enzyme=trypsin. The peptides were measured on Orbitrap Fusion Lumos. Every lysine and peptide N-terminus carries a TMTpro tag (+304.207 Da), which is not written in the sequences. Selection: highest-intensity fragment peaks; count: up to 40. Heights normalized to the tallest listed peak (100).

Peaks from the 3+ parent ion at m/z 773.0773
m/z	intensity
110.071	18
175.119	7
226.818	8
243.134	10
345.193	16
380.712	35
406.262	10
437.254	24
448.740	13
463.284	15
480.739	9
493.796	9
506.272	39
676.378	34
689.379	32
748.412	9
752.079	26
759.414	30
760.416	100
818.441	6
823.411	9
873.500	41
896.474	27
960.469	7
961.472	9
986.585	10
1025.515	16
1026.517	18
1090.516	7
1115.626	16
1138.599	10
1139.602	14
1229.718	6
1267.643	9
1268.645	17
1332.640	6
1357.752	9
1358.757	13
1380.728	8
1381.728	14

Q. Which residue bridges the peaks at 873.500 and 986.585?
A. That is a gap of 113.085, so it matches leucine or isoleucine (L/I) (residue mass 113.084).

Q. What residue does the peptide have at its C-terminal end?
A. That is arginine (R).

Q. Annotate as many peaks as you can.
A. 175.119 y(1) +R | 506.272 y(4) +PFS | 676.378 y(6) +GL | 823.411 y(7) +M(+15.99) | 960.469 y(8) +H | 480.739 y(8)++ | 406.262 b(1) +T | 463.284 b(2) +G | 689.379 b(4) +PE | 760.416 b(5) +A | 873.500 b(6) +I | 986.585 b(7) +L | 1115.626 b(8) +E | 1357.752 b(10) +LE | 759.414 y(7)-CH4SO | 896.474 y(8)-CH4SO | 448.740 y(8)-CH4SO++ | 1025.515 y(9)-CH4SO | 1138.599 y(10)-CH4SO | 1267.643 y(11)-CH4SO | 1380.728 y(12)-CH4SO | 243.134 int. LE | 110.071 immonium H | 1026.517 y(9)-CH4SO M+1 | 1358.757 b(10) M+1

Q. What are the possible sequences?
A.
1. TGPEAILELEHM(+15.99)GLPFSR, 99%